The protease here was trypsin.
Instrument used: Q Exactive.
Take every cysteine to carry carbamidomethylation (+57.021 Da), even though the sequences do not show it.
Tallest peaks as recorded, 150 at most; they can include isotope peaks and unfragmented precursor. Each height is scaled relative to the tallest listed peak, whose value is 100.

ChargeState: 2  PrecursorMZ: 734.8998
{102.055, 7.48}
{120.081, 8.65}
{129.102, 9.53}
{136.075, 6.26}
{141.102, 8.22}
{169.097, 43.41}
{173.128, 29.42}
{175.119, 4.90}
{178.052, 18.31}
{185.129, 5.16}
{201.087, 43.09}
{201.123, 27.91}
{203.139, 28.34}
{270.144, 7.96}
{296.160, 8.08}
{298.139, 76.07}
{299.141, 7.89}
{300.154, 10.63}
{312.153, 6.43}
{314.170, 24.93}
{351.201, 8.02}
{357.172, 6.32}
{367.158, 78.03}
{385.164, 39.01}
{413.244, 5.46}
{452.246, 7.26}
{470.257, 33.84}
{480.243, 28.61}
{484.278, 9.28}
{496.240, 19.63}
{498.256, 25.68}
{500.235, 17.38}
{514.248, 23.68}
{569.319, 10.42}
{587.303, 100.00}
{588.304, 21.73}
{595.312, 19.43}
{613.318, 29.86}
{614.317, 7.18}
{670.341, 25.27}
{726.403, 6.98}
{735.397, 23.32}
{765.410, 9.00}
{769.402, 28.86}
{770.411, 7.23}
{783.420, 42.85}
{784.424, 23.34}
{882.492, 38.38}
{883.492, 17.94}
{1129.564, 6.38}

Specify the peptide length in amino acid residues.
The peptide is 15 residues long.

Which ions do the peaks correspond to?
- 102.055: a1
- 141.102: internal PA-CO
- 169.097: internal PA
- 173.128: internal SL-CO
- 185.129: y2-H2O
- 201.087: b2
- 201.123: internal SL
- 203.139: y2
- 296.160: b3-H2O
- 298.139: internal PAE
- 299.141: internal PAE isotope
- 300.154: internal AEV
- 314.170: b3
- 496.240: b5-H2O
- 498.256: internal PAESL
- 514.248: b5
- 587.303: y6
- 588.304: y6 isotope
- 595.312: b6-H2O
- 613.318: b6
- 614.317: b6 isotope
- 726.403: b7
- 765.410: b8-H2O
- 783.420: b8
- 784.424: b8 isotope
- 882.492: b9
- 883.492: b9 isotope

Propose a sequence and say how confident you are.
* EAIAEVLGVPAESLA (99%)

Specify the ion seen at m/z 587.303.
At m/z 587.303: y6, corresponding to the last 6 residues (PAESLA), charge 1+.

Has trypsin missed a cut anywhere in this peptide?
Count: 0.